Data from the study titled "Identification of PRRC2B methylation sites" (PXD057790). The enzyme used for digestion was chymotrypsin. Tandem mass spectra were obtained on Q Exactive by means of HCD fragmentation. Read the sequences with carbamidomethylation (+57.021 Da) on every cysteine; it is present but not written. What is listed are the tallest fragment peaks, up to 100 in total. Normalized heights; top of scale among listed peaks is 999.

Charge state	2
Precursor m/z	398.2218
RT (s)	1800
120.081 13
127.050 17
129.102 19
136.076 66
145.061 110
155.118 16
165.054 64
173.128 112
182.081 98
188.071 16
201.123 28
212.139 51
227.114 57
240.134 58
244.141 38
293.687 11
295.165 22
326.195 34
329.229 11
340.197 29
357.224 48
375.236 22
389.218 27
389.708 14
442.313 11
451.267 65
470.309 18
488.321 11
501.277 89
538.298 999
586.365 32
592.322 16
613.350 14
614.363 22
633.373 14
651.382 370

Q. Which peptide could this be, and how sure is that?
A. {"GSISRIY": "confident, 99%"}

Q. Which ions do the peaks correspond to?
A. y4 = 538.30, y5 = 651.38, internal SI-CO = 173.13, b2 = 145.06, y1 = 182.08, b5 = 501.28, imm. Y = 136.08, y3 = 451.27, b3-H2O = 240.13, internal ISR = 357.22, internal SR = 244.14, y5++ = 326.20, a6 = 586.37, internal SI = 201.12, parent-H2O++ = 389.22, y2 = 295.17, b6 = 614.36, internal ISRI = 470.31, b2-H2O = 127.05, y5-H2O = 633.37, parent-NH3++ = 389.71